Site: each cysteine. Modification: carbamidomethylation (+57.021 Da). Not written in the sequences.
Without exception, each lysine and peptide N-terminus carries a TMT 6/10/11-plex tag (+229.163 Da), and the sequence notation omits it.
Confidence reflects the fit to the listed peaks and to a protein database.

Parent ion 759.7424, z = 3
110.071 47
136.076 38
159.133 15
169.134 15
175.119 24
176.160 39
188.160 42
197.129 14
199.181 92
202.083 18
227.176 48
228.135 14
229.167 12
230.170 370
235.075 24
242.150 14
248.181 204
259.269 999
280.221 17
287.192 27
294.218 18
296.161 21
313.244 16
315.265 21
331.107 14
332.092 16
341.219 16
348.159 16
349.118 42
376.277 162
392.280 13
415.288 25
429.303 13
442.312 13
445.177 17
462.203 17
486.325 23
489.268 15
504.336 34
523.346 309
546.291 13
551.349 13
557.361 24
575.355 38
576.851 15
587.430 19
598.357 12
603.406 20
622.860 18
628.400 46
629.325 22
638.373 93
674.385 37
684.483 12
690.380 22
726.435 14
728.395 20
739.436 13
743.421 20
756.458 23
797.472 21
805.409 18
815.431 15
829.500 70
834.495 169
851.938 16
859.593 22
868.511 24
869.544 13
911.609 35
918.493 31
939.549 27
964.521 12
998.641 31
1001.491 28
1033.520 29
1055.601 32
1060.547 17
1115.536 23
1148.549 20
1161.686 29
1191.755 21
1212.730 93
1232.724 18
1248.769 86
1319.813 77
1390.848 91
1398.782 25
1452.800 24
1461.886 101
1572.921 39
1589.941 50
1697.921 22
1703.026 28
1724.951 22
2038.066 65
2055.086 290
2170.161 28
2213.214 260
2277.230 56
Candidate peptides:
- KPVQSMN[Deamidated]DIDDSIISR (0.90)
Calculated monoisotopic mass: 2276.2088 Da
Precursor mass error: -1.5 ppm
Share of listed intensity explained: 14%
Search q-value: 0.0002
From protein: Spore coat protein F-like protein YhcQ (yhcQ, P54601)
Location: 112-127
Taxon: Bacillus subtilis
Fragment assignments: 230.170 = tag ion; 2277.230 = parent; 575.355 = y5; 911.609 = b4; 918.493 = y8; 998.641 = b5; 1033.520 = y9; 175.119 = y1; 690.380 = y6; 1148.549 = y10; 728.395 = b9-NH3 2+; 587.430 = b1; 622.860 = b7 2+; 805.409 = y7; 294.218 = b1 2+; 851.938 = b11 2+; 392.280 = b3 2+; 684.483 = b2

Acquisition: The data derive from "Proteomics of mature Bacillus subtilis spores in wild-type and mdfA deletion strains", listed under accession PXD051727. Source species: Bacillus subtilis PY79. Sample conditions: strain: PY79; material: mature spores; extract: high pH reversed-phase peptide fraction; fraction: 6. Protein cleavage by trypsin. Mass spectrometer: Orbitrap Fusion.